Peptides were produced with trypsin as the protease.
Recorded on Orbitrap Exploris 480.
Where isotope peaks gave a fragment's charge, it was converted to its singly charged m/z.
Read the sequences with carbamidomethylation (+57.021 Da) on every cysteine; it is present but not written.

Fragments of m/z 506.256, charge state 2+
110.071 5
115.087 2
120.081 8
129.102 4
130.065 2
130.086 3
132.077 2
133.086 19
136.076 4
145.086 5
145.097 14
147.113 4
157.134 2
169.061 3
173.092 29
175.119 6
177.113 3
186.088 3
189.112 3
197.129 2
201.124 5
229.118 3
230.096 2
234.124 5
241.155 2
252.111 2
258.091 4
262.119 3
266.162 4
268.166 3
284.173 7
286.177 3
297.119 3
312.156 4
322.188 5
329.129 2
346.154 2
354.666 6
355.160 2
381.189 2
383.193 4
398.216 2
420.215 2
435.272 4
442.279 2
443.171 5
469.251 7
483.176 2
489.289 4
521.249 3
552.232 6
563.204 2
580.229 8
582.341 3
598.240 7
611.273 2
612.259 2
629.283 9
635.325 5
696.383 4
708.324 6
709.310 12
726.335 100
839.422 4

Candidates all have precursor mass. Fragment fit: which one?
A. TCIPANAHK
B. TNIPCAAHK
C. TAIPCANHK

TAIPCANHK, choice C.

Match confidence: almost certain, 99%
Peak assignments: 110.071 (immonium H) | 129.102 (y1-H2O) | 130.086 (y1-NH3) | 145.097 (a2) | 147.113 (y1) | 173.092 (b2) | 186.088 (internal AN) | 230.096 (internal PC-CO) | 252.111 (internal NH) | 258.091 (internal PC) | 266.162 (y2-H2O) | 268.166 (b3-H2O) | 284.173 (y2) | 286.177 (b3) | 329.129 (internal PCA) | 355.160 (y6-NH3²⁺) | 381.189 (y3-NH3) | 398.216 (y3) | 420.215 (y7²⁺) | 443.171 (internal PCAN) | 469.251 (y4) | 483.176 (internal CANH) | 580.229 (internal PCANH) | 612.259 (y5-NH3) | 629.283 (y5) | 709.310 (y6-NH3) | 726.335 (y6) | 839.422 (y7)